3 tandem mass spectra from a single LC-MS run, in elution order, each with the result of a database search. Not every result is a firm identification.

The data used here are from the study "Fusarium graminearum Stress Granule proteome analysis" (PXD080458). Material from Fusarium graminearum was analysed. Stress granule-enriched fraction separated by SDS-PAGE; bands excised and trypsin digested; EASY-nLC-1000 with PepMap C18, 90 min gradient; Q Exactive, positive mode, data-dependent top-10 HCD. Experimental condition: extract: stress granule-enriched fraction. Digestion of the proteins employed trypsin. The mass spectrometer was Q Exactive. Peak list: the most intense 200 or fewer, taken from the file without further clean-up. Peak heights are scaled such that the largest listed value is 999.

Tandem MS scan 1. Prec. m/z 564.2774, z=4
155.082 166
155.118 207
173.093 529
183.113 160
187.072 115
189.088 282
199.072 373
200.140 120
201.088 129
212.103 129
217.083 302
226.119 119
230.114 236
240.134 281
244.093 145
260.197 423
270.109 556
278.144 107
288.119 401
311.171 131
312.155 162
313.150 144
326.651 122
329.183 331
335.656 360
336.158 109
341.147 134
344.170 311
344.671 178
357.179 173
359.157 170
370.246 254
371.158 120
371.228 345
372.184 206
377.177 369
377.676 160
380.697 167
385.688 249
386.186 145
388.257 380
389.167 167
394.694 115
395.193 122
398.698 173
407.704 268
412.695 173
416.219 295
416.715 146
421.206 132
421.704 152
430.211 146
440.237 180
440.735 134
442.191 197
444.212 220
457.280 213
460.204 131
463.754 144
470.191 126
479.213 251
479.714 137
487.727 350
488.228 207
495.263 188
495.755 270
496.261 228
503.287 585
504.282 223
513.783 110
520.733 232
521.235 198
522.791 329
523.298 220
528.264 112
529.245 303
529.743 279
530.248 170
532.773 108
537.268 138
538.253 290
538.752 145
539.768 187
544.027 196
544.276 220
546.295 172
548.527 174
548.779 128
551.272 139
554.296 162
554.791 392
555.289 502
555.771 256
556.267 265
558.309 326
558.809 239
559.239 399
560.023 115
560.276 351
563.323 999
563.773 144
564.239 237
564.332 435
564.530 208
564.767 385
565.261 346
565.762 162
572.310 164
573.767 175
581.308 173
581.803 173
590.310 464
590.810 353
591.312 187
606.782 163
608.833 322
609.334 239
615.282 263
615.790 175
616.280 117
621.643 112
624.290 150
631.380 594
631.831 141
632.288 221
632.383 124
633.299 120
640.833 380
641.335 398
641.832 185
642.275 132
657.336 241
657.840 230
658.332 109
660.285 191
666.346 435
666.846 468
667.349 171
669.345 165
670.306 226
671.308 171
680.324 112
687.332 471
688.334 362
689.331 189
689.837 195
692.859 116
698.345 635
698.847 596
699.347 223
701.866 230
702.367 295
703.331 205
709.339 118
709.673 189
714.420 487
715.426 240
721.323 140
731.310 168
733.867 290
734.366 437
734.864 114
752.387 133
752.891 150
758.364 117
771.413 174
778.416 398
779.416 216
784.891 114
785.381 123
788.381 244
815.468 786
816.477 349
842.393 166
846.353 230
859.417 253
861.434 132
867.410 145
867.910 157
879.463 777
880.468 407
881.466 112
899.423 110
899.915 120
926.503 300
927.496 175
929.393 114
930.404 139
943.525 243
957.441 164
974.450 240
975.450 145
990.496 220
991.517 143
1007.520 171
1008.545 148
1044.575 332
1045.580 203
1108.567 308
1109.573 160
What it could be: no reliable match
Measured neutral mass: 2253.080 Da

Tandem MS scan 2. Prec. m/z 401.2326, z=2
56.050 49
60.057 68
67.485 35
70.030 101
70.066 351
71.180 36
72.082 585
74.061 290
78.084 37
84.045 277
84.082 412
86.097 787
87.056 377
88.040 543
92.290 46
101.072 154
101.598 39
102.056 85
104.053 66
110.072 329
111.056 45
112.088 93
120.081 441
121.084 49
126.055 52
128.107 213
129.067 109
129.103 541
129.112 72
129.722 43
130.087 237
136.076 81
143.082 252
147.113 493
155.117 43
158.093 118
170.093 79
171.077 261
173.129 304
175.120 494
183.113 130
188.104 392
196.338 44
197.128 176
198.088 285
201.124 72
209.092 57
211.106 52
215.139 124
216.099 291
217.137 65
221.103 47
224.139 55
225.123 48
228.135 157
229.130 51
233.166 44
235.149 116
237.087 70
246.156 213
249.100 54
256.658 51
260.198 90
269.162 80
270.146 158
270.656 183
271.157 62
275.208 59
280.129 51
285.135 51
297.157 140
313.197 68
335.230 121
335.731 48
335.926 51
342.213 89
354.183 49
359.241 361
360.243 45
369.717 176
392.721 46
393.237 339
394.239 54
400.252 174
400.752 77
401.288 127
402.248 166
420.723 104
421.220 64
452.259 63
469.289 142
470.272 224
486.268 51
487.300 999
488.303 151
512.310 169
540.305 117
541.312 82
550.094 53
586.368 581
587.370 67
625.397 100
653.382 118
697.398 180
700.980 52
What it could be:
- NTVQIAR: 85%
Mods: none | Monoisotopic mass: 800.4505 Da | Precursor error: +0.2 ppm | Bonds covered: 5 of 6 | Protein match: Uncharacterized protein (FUG_LOCUS350146, A0A2H3G1J8) | Measured neutral mass: 800.451 Da
Interpreted peaks:
ion	m/z
y1	175.120
y2	246.156
y3	359.241
y4	487.300
y5	586.368
b2	216.099
y1-NH3	158.093
y2-NH3	229.130
y3-NH3	342.213
y4-H2O	469.289
y4-NH3	470.272
b2-H2O	198.088
b3-H2O	297.157
a1	87.056
a2	188.104
parent-NH3++	392.721
V immonium	72.082
T immonium	74.061
Q-NH3 immonium	84.045
L/I immonium	86.097
Q immonium	101.072
R-NH3 immonium	112.088
y3 13C	360.243
y4 13C	488.303
y5 13C	587.370

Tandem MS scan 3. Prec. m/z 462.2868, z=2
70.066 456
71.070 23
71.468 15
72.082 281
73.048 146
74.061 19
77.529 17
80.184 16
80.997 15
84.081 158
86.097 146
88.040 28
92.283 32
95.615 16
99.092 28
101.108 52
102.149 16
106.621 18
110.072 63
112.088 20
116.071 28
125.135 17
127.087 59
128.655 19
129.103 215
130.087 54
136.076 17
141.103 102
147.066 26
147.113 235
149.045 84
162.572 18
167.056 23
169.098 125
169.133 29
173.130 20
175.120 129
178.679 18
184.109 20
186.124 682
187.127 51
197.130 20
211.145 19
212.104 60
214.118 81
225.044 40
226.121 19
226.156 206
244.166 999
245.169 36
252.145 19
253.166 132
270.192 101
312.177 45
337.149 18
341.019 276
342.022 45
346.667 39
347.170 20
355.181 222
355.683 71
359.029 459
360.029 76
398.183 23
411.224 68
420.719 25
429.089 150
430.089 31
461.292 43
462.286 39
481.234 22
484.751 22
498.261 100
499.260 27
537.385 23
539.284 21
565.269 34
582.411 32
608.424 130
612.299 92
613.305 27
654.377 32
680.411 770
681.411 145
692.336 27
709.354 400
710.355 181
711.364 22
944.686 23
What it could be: not identified
Measured neutral mass: 922.559 Da